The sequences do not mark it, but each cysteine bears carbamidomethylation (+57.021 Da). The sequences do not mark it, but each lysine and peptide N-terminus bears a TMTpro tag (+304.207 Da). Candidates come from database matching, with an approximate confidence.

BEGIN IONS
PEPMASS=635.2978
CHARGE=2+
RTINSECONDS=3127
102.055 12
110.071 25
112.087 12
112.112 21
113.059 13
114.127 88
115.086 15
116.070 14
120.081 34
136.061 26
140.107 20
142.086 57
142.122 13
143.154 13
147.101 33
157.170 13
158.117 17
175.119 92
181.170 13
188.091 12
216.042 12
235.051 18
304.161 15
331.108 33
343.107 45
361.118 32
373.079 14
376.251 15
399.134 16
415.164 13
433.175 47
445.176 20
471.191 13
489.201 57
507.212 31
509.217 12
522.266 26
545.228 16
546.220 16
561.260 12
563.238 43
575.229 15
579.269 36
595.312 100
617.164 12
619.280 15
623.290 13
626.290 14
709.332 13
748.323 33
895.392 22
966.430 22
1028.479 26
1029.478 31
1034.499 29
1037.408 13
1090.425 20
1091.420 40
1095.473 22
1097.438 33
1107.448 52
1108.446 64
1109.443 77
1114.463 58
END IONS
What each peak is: 175.119 is y1; 304.161 is y2; 522.266 is y4; 376.251 is b1; 619.280 is b2; 748.323 is b3; 895.392 is b4; 966.430 is b5; 1095.473 is b6; 626.290 is prec-18^2+; 102.055 is E immonium; 112.087 is R-17 immonium; 120.081 is F immonium; 216.042 is Y(ph) immonium
Hits:
1) AY[+79.9663]EFAER (prob. 0.99)
Formula: C48[13C]7H82N11[15N]2O19P
Monoisotopic mass: 1268.5763 Da
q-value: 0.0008
Order not shown by the fragments: none

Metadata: The sample is from Homo sapiens. The sample: material: cultured cancer cells; medium: RPMI-1640 with 10% FBS; extract: phosphotyrosine peptide immunoprecipitation then Fe-NTA enrichment. The digestion used trypsin. The instrument was Orbitrap Exploris 480, and the fragmentation method was HCD.